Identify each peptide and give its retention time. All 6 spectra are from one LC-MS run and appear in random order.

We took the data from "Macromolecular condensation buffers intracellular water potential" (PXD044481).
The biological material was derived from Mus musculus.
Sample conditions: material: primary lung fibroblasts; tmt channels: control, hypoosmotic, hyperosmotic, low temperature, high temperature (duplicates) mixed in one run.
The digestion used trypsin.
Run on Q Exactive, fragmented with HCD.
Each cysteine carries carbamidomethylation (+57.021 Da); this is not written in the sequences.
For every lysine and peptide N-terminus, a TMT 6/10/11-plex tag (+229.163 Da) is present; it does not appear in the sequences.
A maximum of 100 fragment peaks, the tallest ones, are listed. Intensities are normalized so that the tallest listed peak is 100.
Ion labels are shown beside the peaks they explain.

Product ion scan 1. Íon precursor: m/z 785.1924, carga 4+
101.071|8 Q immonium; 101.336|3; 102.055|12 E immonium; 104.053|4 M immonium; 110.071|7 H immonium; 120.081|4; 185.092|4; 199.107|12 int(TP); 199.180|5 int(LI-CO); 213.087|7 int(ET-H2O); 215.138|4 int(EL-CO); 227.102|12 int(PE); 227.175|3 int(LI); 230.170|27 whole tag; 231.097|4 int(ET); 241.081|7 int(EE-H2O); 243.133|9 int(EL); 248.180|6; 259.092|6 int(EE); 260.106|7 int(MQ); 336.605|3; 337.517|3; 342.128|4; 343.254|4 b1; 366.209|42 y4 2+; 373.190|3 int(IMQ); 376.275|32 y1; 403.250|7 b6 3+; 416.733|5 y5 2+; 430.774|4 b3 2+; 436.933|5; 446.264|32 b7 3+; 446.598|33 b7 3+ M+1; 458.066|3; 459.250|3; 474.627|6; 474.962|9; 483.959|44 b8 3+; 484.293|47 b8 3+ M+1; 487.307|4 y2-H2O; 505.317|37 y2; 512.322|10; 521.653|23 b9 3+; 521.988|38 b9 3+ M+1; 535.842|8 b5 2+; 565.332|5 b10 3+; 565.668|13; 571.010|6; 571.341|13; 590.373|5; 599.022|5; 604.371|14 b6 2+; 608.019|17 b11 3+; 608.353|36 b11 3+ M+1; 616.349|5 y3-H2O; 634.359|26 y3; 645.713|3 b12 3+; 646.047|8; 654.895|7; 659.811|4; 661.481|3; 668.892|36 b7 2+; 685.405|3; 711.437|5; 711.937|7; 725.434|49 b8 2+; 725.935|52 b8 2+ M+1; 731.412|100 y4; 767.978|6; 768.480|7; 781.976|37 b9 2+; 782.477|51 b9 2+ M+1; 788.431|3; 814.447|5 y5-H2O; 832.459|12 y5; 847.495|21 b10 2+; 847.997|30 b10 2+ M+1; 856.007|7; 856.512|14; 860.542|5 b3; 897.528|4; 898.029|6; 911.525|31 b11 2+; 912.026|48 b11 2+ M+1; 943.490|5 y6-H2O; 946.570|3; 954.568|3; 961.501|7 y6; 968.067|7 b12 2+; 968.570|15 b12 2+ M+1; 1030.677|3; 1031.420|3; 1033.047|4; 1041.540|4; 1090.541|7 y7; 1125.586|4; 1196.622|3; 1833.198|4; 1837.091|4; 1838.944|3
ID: ICKPLHELIMQLLEETPEEK (high, 99%)
RT: 162.5 min

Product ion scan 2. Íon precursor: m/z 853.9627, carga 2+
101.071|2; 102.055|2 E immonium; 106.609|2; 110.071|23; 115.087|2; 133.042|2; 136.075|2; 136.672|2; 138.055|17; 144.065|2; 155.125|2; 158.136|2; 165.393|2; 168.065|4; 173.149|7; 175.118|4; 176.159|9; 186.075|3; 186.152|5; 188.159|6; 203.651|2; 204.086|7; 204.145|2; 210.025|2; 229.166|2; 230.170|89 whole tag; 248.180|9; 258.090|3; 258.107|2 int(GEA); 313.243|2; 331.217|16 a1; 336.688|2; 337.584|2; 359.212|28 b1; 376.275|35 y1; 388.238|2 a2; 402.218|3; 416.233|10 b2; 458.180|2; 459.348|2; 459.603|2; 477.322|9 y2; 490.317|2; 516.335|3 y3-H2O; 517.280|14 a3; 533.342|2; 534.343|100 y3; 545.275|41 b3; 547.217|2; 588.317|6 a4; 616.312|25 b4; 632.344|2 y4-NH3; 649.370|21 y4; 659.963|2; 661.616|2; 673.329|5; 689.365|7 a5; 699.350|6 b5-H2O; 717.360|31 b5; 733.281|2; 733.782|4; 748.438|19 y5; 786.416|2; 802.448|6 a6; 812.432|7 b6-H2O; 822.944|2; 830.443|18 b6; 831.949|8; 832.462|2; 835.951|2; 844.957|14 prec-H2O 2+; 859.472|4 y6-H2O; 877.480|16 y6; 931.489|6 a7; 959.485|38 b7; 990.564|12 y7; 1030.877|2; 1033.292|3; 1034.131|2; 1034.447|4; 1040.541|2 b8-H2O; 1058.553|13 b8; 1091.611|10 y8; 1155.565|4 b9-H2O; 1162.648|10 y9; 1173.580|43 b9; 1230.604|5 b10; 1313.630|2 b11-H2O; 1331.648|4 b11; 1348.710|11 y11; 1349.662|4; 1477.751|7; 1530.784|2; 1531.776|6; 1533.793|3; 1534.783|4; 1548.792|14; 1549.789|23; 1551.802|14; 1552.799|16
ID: EGEATLEVDGTK (high, 99%)
RT: 74.1 min

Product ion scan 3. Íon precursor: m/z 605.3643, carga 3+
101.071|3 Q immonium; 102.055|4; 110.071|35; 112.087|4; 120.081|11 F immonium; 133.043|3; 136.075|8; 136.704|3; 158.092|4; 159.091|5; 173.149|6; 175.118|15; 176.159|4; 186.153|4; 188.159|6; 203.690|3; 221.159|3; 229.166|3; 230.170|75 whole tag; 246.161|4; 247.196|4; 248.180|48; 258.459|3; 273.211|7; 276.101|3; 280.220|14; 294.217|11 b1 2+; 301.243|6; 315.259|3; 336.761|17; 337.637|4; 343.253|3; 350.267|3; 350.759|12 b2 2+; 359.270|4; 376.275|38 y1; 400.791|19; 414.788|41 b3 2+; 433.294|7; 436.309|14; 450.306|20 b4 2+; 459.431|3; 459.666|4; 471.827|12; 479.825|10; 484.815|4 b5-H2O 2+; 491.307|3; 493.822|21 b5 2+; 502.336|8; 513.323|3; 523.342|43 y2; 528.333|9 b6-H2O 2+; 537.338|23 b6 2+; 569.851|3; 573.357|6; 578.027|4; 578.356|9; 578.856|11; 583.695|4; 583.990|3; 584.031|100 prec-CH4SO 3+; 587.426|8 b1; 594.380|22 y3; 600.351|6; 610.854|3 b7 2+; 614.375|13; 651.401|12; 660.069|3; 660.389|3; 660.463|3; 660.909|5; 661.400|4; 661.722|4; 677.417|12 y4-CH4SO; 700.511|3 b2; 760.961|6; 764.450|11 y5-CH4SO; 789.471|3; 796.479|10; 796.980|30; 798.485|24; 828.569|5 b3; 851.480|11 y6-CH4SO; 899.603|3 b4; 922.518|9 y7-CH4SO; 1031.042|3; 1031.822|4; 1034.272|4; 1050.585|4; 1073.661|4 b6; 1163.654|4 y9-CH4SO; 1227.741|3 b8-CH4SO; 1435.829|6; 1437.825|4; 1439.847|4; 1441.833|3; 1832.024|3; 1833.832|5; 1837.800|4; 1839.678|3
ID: KIQASSM[+15.9949]AFK (high, 99%)
RT: 76.8 min

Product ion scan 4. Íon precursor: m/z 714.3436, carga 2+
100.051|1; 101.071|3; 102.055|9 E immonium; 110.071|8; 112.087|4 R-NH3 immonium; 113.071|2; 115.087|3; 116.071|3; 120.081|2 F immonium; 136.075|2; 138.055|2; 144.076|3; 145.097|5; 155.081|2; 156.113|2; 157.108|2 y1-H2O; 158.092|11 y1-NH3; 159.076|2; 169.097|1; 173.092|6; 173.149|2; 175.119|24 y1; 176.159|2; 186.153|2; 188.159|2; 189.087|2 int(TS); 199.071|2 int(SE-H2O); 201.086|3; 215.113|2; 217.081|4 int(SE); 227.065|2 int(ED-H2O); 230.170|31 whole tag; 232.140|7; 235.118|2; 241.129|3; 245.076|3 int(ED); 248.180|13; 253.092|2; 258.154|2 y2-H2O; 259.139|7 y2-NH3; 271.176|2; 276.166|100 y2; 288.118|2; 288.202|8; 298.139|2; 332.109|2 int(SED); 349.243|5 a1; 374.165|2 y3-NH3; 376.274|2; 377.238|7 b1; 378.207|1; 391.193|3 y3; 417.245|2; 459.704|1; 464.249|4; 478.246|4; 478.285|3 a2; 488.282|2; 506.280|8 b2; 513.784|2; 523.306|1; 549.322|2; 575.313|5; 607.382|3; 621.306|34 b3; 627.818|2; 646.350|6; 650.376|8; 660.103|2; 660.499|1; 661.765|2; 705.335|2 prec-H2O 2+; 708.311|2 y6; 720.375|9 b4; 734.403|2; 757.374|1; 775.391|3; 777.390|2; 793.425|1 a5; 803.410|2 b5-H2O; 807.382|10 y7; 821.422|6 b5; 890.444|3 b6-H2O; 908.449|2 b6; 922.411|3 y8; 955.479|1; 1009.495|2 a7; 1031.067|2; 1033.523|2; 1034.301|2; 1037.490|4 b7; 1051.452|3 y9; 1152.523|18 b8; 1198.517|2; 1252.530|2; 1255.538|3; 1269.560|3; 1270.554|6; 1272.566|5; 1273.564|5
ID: FEDVTSEDTR (high, 99%)
RT: 65.4 min

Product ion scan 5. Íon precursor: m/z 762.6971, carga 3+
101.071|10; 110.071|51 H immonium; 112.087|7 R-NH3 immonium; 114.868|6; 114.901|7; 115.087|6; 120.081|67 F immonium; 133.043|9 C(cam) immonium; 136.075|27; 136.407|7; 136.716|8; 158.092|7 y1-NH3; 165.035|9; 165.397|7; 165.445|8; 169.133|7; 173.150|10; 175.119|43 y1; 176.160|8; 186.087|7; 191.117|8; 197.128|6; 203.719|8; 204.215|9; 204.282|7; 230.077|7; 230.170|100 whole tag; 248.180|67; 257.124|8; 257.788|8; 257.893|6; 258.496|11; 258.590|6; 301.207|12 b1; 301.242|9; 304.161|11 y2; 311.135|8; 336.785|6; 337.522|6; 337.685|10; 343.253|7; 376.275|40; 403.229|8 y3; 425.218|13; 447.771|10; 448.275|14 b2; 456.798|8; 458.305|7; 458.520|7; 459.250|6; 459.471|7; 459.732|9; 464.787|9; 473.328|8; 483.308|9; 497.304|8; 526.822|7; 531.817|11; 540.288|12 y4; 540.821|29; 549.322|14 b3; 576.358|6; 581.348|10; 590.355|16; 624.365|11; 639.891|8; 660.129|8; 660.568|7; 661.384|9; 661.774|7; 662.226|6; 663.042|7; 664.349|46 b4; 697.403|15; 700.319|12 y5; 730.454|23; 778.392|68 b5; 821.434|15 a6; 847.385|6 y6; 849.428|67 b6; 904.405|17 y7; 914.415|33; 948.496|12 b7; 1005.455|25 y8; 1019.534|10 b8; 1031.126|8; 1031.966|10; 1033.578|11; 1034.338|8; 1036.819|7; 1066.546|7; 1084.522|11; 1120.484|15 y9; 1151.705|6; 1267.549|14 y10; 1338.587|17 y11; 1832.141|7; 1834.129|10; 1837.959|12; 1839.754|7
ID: AFTDNAVAFDTGFCHVER (high, 99%)
RT: 113.6 min

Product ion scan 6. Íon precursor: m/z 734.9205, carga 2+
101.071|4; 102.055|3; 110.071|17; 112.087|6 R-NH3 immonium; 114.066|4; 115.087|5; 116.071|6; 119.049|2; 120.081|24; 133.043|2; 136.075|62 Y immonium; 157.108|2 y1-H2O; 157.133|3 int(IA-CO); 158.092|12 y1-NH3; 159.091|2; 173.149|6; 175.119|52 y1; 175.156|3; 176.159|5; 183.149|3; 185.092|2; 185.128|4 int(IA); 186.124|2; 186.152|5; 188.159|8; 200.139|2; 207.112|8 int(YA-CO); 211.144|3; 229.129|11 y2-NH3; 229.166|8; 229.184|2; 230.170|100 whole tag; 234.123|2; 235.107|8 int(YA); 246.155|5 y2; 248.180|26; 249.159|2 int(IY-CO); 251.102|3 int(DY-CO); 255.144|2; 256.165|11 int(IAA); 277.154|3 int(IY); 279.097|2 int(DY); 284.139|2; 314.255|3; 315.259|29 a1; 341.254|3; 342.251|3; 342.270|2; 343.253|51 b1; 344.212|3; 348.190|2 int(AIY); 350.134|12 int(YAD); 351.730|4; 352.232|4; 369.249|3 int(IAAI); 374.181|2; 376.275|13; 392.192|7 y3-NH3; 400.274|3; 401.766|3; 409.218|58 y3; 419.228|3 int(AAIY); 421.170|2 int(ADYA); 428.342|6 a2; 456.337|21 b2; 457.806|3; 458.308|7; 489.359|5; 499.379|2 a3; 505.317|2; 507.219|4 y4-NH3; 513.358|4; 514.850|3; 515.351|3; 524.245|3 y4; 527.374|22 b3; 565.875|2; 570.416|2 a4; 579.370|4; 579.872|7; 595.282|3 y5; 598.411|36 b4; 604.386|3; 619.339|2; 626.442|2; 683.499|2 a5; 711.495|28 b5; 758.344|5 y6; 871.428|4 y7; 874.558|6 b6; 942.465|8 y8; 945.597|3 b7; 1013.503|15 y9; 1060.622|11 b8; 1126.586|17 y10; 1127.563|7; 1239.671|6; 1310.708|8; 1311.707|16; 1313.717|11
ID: LIAAIYADYAR (high, 99%)
RT: 141.5 min